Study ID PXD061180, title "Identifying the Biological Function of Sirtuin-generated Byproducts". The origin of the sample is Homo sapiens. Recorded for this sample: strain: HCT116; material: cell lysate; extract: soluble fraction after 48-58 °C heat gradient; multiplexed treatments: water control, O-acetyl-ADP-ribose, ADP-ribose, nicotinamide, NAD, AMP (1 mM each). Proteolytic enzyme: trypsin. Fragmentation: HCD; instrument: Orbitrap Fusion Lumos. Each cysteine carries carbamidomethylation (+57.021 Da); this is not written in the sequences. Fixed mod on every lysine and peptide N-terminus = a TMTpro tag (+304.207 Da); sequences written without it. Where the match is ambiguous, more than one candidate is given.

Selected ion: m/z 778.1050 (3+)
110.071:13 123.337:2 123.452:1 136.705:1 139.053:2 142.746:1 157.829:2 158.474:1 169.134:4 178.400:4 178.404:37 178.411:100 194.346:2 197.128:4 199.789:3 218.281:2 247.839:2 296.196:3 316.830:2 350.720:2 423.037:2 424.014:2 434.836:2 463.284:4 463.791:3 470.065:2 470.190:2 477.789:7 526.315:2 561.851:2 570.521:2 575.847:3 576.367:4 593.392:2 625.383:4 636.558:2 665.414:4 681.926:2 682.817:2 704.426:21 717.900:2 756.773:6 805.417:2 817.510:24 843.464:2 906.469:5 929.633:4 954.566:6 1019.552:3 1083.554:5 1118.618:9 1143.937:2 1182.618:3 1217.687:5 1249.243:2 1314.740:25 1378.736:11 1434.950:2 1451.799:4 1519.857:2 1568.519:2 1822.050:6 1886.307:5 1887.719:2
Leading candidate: GTLQIHPVVITSFEIAM(ox)R (confidence 0.99)
Molecular formula: C99[13C]7H175N25[15N]2O29S
Error: -0.6 ppm
Share of listed intensity explained: 43%
Bond coverage: 9 of 17
Order not shown by the fragments: G1-T2, T11-R18
Fragment ions:
110.071	Imm-H
296.196	PVV internal
463.284	b2
477.789	b6++
526.315	b7++
575.847	b8++
576.367	b3
625.383	b9++
681.926	b10++
704.426	b4
756.773	precursor-CH4SO+++
805.417	y7-CH4SO
817.510	b5
906.469	y8-CH4SO
954.566	b6
1019.552	y9-CH4SO
1083.554	y9
1118.618	y10-CH4SO
1182.618	y10
1217.687	y11-CH4SO
1314.740	y12-CH4SO
1378.736	y12
1451.799	y13-CH4SO